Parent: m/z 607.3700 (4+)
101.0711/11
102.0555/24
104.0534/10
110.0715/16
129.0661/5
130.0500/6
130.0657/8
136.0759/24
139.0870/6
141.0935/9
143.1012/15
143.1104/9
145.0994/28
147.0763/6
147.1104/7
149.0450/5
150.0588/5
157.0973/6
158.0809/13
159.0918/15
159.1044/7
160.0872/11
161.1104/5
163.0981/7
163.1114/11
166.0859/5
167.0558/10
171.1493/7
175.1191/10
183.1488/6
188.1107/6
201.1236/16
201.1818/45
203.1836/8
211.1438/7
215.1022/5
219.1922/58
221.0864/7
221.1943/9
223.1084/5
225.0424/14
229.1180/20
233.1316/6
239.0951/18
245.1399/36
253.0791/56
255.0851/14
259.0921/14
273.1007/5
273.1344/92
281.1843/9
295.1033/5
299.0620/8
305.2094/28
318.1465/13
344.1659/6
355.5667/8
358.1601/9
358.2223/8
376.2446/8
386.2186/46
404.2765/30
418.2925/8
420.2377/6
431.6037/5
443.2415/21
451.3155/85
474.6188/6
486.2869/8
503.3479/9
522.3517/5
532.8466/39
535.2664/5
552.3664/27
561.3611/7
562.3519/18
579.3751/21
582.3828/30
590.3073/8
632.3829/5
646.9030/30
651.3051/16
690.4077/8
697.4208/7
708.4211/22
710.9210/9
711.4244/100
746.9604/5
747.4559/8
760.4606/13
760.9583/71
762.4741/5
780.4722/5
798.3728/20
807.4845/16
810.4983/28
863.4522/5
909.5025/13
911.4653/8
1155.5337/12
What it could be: {"(+304.21)-VVEK(+304.21)VEEVVVEQK(+304.21)": 0.99}
Chemical formula: C88[13C]21H188N25[15N]3O32
Bonds covered: 11 of 12
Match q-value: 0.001
Protein match: Ankyrin-2-like (C7M84_009642, A0A423T6A9)
Protein's organism: Penaeus vannamei
Residues the ladder does not order: E3-K4
Ion assignments: 711.42 b7(2+); 451.32 y1; 760.96 b8(2+); 532.85 b4(2+); 404.28 b1; 646.90 b6(2+); 582.38 b5(2+); 305.21 intact tag; 810.50 b9(2+); 102.06 imm. E; 708.42 y3; 579.38 y2; 562.35 y2-NH3; 807.48 y4; 101.07 imm. Q; 358.16 int VEE; 503.35 b2; 690.41 y3-H2O; 561.36 y2-H2O

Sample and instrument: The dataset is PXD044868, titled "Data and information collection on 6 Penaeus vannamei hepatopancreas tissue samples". The material is from Penaeus vannamei. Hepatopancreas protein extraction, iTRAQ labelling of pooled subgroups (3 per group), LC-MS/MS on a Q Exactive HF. Sample details: material: hepatopancreas; treatment: white spot syndrome virus infection; time: 12 h post infection. Enzyme used for proteolysis: trypsin. Acquired on Q Exactive HF.